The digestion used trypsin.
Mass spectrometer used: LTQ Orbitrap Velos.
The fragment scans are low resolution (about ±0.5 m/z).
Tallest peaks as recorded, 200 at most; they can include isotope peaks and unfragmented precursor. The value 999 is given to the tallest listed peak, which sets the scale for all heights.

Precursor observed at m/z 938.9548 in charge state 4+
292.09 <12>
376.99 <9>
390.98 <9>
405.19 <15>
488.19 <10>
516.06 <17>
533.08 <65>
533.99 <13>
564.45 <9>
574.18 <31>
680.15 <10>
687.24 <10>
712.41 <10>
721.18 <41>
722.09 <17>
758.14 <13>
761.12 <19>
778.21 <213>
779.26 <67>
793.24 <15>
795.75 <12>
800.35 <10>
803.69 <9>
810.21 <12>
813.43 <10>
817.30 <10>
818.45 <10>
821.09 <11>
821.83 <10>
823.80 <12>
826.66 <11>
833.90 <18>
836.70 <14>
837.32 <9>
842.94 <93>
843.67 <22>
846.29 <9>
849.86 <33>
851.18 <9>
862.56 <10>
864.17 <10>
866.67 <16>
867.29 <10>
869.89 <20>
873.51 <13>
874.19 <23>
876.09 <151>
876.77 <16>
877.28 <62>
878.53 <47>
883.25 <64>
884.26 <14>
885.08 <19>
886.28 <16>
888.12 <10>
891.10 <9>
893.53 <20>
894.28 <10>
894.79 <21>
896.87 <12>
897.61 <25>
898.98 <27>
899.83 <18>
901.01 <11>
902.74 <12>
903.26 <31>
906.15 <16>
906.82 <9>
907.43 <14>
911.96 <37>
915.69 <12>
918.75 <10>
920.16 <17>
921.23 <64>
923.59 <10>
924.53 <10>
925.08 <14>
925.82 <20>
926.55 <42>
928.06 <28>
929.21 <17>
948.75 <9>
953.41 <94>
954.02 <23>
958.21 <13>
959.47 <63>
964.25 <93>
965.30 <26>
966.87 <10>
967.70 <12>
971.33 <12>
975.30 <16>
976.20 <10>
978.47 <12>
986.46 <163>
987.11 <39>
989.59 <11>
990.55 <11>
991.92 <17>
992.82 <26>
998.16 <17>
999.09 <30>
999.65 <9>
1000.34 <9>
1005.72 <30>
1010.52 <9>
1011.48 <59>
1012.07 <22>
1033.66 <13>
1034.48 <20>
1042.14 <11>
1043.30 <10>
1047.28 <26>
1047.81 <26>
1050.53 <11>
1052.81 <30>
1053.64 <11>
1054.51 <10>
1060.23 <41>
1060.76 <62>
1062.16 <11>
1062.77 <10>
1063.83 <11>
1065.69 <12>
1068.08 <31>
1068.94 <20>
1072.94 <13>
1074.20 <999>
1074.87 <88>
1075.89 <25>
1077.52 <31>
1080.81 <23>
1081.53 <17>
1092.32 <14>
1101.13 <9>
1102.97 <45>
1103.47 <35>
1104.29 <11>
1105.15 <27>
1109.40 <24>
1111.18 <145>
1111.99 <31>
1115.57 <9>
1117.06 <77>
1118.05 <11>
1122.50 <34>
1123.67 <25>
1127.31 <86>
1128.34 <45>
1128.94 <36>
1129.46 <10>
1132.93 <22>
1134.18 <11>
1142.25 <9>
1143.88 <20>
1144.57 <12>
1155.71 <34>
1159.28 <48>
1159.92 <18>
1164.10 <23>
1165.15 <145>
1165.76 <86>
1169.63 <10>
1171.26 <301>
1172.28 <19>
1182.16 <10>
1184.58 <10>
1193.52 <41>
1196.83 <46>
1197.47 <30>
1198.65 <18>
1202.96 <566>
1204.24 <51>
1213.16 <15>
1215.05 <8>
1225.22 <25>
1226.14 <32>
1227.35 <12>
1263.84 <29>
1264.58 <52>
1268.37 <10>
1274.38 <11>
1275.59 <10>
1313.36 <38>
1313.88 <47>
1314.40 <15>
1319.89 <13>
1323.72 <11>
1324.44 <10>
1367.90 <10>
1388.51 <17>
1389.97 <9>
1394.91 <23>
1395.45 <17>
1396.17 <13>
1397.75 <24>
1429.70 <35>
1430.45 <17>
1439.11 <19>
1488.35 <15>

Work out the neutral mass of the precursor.
The m/z less the proton mass (1.00728), all multiplied by 4, is 3751.790 Da.

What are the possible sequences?
AAVYQPQPHPQPPPYGHCVTDSGVVYSVGM[+15.9949]QWLK
How sure: near certain, 98%

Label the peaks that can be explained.
y29+++ at 1074.20, b33+++ at 1202.96, y21++ or y31+++ at 1171.26, y6 at 778.21, b28-H2O+++ at 986.46, b25+++ at 876.09, y30-NH3+++ or y30-H2O+++ at 1111.18, b32+++ or y31-H2O+++ at 1165.15, b27-H2O+++ at 953.41, y8 at 964.25, b24+++ at 842.94, y9 at 1127.31, y6 iso1 at 779.26, b5 at 533.08, y9 iso1 at 1128.34, y5 at 721.18, y4 at 574.18, y8 iso1 at 965.30, y9-H2O at 1109.40, b19++ at 1034.48, y5 iso1 at 722.09, b5 iso1 at 533.99